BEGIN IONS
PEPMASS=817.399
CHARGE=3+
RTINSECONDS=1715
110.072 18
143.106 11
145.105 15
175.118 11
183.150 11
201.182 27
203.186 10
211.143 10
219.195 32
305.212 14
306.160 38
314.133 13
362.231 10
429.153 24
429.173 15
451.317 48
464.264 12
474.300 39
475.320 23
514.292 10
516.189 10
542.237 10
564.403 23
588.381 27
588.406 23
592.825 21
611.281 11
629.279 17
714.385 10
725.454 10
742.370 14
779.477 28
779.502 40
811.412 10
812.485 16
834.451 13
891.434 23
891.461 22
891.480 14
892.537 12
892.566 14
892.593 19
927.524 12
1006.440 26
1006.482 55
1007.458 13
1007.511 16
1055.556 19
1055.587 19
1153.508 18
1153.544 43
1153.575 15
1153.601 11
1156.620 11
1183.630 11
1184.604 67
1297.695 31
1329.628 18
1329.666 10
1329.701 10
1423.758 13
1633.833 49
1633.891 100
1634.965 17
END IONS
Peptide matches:
- (+304.21)-GLLHSDQELFN(+0.98)GGSTDSLVR (0.99)
PTMs: an iTRAQ 8-plex tag on the N-terminus and deamidation on N11
Molecular formula: C98[13C]7H168N29[15N]O37
Theoretical neutral mass: 2449.2392 Da
Matched intensity: 36%
Cleavages seen: 14 of 19
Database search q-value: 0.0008
Precursor neutral mass: 2449.175 Da
Stretches of unproven order: G13-D16, S17-V19
Assigned peaks:
110.072 → immonium H
175.118 → y1
305.212 → intact tag
362.231 → b1
464.264 → b6++
474.300 → y4
475.320 → b2
588.406 → b3
592.825 → b8++
714.385 → b10-NH3++
725.454 → b4
811.412 → prec-H2O+++
812.485 → b5
834.451 → y8
891.461 → y9
927.524 → b6
1006.482 → y10
1055.587 → b7
1153.544 → y11
1156.620 → a8
1184.604 → b8
1297.695 → b9

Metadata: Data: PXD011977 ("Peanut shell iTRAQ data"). Organism(s): Arachis hypogaea. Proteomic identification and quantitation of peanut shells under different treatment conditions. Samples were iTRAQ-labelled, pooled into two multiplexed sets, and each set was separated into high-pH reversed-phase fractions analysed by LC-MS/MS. Experimental condition: run type: fraction series; material: shell; extract: high-pH reversed-phase peptide fraction; itraq channels: mixed treatment conditions. Digestion was done with trypsin. MS/MS acquired on TripleTOF 5600.